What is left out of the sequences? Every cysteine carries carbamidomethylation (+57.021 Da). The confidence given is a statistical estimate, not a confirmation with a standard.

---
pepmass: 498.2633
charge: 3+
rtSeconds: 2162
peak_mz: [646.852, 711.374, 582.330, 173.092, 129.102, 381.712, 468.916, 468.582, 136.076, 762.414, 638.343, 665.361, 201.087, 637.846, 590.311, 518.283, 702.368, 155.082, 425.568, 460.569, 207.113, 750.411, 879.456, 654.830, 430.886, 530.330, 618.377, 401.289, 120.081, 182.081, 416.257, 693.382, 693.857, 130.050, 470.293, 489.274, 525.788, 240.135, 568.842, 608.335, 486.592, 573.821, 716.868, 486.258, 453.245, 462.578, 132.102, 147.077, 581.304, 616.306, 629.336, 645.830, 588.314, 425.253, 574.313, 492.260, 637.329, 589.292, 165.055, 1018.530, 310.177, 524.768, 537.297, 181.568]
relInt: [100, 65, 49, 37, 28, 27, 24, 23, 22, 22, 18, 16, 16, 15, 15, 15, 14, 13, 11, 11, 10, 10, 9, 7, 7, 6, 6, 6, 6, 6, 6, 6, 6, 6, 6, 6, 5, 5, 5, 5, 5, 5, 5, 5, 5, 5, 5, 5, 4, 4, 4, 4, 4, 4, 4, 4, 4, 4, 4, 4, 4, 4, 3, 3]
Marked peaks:
132.10: y1
401.29: y3
530.33: y4
750.41: y6
879.46: y7
518.28: y8++
582.33: y9++
646.85: y10++
711.37: y11++
201.09: b2
1018.53: y8-NH3
573.82: y9-NH3++
637.85: y10-H2O++
638.34: y10-NH3++
702.37: y11-H2O++
173.09: a2
492.26: precursor-H2O+++
136.08: Imm-Y
Call: AEEKREGYERLL (0.99)
Mods: none; Precursor error: -0.1 ppm; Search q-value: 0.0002; Species: Homo sapiens; Precursor neutral mass: 1491.768 Da

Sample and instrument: The sample is from Homo sapiens. The proteins had been digested by chymotrypsin. Data were collected with HCD fragmentation on Orbitrap Eclipse.